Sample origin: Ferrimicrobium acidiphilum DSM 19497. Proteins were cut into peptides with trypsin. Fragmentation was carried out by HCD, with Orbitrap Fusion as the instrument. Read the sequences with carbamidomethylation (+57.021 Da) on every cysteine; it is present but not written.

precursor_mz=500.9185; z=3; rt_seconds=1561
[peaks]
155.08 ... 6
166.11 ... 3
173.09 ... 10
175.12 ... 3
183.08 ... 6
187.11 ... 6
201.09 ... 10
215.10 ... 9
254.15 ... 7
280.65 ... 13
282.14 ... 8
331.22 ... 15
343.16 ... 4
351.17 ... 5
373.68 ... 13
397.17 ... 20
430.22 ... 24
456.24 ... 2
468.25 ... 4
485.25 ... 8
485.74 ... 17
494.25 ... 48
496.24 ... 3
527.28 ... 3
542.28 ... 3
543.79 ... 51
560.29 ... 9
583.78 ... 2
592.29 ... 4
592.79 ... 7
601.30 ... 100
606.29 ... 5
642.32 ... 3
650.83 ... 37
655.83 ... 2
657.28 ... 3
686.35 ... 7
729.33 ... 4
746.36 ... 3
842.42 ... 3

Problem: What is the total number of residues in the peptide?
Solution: A total of 14 residues.

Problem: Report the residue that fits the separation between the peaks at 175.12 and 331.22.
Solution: Between the peaks lies a gap of 156.10, matching arginine (R), for which the residue mass is 156.10.

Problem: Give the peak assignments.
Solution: 166.11: y(2)++, 173.09: a(2), 175.12: y(1), 183.08: b(2)-H2O, 187.11: internal VD-CO, 201.09: b(2), 215.10: internal VD, 280.65: y(5)++, 282.14: b(3)-H2O, 331.22: y(2), 343.16: internal DVQ, 373.68: y(7)++, 397.17: b(4)-H2O, 430.22: y(8)++, 456.24: internal DVQI, 485.25: y(9)-H2O++, 485.74: y(9)-NH3++, 494.25: y(9)++, 496.24: b(5)-H2O, 542.28: y(5)-H2O, 543.79: y(10)++, 560.29: y(5), 592.29: y(11)-H2O++, 592.79: y(11)-NH3++, 601.30: y(11)++, 650.83: y(12)++, 686.35: y(13)++, 729.33: y(7)-NH3, 746.36: y(7), 842.42: y(8)-NH3

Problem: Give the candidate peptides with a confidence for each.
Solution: EAVDVQIADGGDRR, 0.99

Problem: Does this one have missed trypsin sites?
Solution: missed=1; after R13.

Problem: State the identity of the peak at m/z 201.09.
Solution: Peak m/z 201.09 -> b(2): the first 2 residues (EA), charge 1+.

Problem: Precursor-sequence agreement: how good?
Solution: That is an error of +0.6 ppm, since the calculated m/z is 500.9182.

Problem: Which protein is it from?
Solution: Delta-aminolevulinic acid dehydratase (hemB, A0A0D8FWJ4), residues 207 to 220.